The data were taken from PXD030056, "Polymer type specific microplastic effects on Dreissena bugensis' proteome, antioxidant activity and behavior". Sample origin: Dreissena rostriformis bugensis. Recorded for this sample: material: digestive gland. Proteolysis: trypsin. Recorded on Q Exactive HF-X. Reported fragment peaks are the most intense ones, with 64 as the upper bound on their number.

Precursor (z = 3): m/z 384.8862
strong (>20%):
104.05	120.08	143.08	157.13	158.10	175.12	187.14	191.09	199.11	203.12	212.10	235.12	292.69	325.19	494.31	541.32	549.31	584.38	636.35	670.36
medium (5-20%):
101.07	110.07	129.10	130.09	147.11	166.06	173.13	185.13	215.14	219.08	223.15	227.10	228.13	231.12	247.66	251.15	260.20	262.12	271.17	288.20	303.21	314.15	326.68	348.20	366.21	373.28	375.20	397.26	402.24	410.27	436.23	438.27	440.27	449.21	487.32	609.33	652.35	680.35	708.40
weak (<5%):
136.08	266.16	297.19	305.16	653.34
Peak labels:
* 147.11 = y1 +K
* 260.20 = y2 +L
* 397.26 = y3 +H
* 494.31 = y4 +P
* 247.66 = y4 2+
* 609.33 = y5 +D
* 708.40 = y6 +V
* 231.12 = b2 +MV
* 129.10 = y1-H2O
* 130.09 = y1-NH3
* 402.24 = y7-H2O 2+
* 314.15 = b3-H2O
* 203.12 = a2
* 348.20 = internal PHL
* 449.21 = internal VDPH
* 104.05 = imm(M)
* 110.07 = imm(H)
Candidate: MVTIVDPHLK [near certain, 99%]
Modifications: none
Elemental formula: C52H89N13O14S
Precursor mass error: -0.4 ppm
Intensity explained: 23%
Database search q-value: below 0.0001
Protein match: Glycoside hydrolase family 31 TIM barrel domain-containing protein (DPMN_094359, A0A9D4L4M4)
Order taken from the database: M1-V2, T3-I4